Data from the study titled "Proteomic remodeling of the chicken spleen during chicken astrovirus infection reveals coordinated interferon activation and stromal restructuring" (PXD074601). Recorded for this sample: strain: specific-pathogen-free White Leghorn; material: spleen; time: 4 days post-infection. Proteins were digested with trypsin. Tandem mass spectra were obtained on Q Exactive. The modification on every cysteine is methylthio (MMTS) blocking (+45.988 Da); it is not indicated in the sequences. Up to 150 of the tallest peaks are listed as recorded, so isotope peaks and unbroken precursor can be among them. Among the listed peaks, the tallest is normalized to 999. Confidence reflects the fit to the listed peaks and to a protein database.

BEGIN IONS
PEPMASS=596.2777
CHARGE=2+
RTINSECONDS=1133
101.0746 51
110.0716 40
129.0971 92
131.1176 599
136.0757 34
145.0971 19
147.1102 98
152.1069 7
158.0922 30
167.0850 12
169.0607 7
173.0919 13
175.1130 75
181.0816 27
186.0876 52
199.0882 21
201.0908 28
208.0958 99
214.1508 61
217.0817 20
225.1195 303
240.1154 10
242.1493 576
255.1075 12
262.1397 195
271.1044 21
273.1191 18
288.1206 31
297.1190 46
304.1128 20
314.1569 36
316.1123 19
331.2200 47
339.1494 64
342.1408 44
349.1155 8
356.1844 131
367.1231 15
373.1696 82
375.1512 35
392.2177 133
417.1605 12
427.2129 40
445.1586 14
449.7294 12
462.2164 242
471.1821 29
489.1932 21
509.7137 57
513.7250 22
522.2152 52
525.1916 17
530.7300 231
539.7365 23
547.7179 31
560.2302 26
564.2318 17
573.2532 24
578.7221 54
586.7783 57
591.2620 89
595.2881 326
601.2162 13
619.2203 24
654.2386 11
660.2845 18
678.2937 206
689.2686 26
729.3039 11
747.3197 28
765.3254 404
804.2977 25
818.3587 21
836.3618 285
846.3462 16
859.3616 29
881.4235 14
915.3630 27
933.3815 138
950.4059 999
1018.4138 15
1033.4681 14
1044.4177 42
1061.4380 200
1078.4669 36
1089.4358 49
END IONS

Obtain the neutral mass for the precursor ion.
With 1.00728 as the proton mass, (m/z − 1.00728) × 2 = 1190.541 Da.

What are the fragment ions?
147.1102 (y1 +K); 262.1397 (y2 +D); 462.2164 (y4 +AE); 591.2620 (y5 +E); 678.2937 (y6 +S); 765.3254 (y7 +S); 836.3618 (y8 +A); 950.4059 (y9 +N); 1078.4669 (y10 +Q); 539.7365 (y10^2); 242.1493 (b2 +LQ); 373.1696 (y3-H2O); 573.2532 (y5-H2O); 660.2845 (y6-H2O); 747.3197 (y7-H2O); 818.3587 (y8-H2O); 933.3815 (y9-NH3); 1061.4380 (y10-NH3); 530.7300 (y10-H2O^2); 158.0922 (internal-NA-CO); 186.0876 (internal-NA); 217.0817 (internal-SE); 255.1075 (internal-NAS-H2O); 273.1191 (internal-NAS); 288.1206 (internal-SEA); 304.1128 (internal-SSE); 316.1123 (internal-AED); 375.1512 (internal-ASSE); 417.1605 (internal-SEAE); 445.1586 (internal-EAED)

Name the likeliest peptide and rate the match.
LQNASSEAEDK (prob. 99%)

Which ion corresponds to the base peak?
mz=950.4059; ion=y9; description=the last 9 residues (NASSEAEDK), charge 1+

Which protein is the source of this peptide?
Endoplasmic reticulum transmembrane protein (BCAP29, E1C310), residues 230 to 240.